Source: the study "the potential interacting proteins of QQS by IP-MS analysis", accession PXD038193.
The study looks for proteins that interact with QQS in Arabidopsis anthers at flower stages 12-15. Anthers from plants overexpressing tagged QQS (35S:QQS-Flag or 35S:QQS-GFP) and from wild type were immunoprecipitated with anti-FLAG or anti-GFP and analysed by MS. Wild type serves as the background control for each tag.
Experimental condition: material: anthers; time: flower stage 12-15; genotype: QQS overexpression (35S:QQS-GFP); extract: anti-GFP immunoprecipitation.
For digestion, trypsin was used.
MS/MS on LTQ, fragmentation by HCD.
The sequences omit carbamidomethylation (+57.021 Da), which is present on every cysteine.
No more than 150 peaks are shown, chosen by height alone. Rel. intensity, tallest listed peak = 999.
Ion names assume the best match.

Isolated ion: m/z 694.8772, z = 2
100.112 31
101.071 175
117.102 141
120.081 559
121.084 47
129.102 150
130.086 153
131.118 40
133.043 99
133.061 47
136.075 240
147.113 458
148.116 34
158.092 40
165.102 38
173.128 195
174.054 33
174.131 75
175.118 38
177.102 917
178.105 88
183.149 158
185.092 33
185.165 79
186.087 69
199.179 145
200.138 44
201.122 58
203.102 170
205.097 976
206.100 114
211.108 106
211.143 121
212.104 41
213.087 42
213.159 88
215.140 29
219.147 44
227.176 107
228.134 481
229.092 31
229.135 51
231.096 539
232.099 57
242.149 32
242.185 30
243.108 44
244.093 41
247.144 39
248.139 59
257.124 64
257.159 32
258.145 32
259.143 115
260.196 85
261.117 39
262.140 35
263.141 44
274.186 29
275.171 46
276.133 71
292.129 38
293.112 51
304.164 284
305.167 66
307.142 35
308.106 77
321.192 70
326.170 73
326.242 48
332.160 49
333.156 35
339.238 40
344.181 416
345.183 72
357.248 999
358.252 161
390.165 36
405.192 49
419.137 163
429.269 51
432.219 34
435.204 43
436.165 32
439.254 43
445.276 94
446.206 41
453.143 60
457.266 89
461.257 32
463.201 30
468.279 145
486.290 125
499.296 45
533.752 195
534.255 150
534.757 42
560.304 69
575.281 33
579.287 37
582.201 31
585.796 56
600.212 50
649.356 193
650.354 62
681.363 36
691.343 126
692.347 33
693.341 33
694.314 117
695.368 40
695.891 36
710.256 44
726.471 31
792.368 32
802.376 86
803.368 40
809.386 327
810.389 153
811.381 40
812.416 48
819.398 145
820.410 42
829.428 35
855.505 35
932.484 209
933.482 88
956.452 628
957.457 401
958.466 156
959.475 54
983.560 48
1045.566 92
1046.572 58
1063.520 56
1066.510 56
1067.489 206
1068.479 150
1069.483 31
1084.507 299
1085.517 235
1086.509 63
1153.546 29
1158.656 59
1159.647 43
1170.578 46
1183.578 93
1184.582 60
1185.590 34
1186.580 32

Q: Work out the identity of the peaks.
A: 231.096 (b2+), 147.113 (y1+), 344.181 (b3+), 932.484 (y8+), 101.071 (immonium Q), 203.102 (a2+), 130.086 (y1-NH3+), 129.102 (y1-H2O+), 819.398 (y7+), 691.343 (y6+), 445.276 (y4+), 1045.566 (y9+), 457.266 (b4+), 933.482 (y8+ M+1), 802.376 (y7-NH3+), 326.170 (b3-H2O+), 345.183 (b3+ M+1), 560.304 (y5+), 1158.656 (y10+), 1046.572 (y9+ M+1), 232.099 (b2+ M+1), 429.269 (a4+), 812.416 (b7-NH3+), 275.171 (y2+), 439.254 (b4-H2O+), 213.087 (b2-H2O+), 148.116 (y1+ M+1), 692.347 (y6+ M+1), 258.145 (y2-NH3+), 257.159 (y2-H2O+)

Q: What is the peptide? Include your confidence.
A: TELLIQMDGLQK
Assignment confidence: 0.99
Looks chimeric with: GFVQFCYEPIK (2+), giving 205.097 (b2+), 260.196 (y2+), 304.164 (b3+), 357.248 (y3+), 486.290 (y4+), 579.287 (b5+), 649.356 (y5+), 809.386 (y6+), 956.452 (y7+), 1084.507 (y8+), 1183.578 (y9+)